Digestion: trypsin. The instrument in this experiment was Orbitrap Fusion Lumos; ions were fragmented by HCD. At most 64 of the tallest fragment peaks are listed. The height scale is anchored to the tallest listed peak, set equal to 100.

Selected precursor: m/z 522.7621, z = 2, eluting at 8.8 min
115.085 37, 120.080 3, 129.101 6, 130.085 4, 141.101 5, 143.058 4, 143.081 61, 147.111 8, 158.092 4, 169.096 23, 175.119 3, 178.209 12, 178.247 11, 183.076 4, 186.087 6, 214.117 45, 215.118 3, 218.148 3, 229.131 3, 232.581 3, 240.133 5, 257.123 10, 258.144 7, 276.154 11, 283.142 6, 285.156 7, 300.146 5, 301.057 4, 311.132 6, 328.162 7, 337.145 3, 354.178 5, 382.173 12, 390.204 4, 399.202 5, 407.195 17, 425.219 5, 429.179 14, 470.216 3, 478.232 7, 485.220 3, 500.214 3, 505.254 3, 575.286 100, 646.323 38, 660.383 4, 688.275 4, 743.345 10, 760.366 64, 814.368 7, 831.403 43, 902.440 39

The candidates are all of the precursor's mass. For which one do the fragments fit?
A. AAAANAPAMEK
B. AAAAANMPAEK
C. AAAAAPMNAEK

It's A: AAAANAPAMEK.

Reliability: 0.99
Labelled peaks: 147.11 y1, 276.15 y2, 407.20 y3, 478.23 y4, 575.29 y5, 646.32 y6, 760.37 y7, 831.40 y8, 902.44 y9, 143.08 b2, 214.12 b3, 285.16 b4, 399.20 b5, 129.10 y1-H2O, 130.09 y1-NH3, 258.14 y2-H2O, 743.35 y7-NH3, 814.37 y8-NH3, 382.17 b5-NH3, 115.09 a2, 141.10 int AP-CO, 158.09 int AN-CO, 169.10 int AP, 186.09 int AN, 240.13 int APA, 257.12 int AAN, 283.14 int NAP, 328.16 int AAAN, 354.18 int ANAP, 429.18 int PAME